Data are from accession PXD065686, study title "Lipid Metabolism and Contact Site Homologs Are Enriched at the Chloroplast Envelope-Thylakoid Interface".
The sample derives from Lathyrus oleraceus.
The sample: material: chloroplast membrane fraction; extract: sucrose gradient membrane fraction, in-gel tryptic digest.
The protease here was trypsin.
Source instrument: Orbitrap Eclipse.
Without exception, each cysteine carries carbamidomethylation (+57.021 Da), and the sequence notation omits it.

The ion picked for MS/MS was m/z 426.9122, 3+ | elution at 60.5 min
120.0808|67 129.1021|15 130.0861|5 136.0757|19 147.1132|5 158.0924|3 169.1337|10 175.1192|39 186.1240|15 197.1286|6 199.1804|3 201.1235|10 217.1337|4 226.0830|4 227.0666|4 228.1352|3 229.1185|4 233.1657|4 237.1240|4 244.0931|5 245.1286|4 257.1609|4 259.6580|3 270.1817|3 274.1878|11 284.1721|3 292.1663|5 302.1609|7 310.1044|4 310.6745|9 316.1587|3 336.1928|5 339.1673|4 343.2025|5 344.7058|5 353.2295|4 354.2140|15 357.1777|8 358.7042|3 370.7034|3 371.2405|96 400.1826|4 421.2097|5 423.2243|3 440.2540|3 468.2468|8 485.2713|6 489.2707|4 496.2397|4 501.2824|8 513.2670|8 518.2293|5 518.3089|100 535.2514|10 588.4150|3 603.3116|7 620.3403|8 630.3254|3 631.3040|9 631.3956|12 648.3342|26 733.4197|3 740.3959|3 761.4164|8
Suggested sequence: YKENLLFPVR, near certain
Molecular formula: C61H95N15O15; Matched intensity: 78%; Bonds covered: 8 of 9; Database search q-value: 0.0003; Precursor neutral mass: 1277.715 Da
Interpreted peaks: imm F 120.0808, imm Y 136.0757, y1-NH3 158.0924, int PV-CO 169.1337, y1 175.1192, y3 2+ 186.1240, int PV 197.1286, int FP-CO 217.1337, int EN-H2O 226.0830, int NL 228.1352, int EN 244.0931, int FP 245.1286, y2-NH3 257.1609, y4 2+ 259.6580, y2 274.1878, b2 292.1663, b5-NH3 2+ 316.1587, int ENL-H2O 339.1673, y3-H2O 353.2295, y3-NH3 354.2140, int ENL 357.1777, y3 371.2405, b3 421.2097, int KENL 485.2713, y4-NH3 501.2824, b4-NH3 518.2293, y4 518.3089, b4 535.2514, a5 620.3403, b5-H2O 630.3254, b5-NH3 631.3040, y5 631.3956, b5 648.3342, b6 761.4164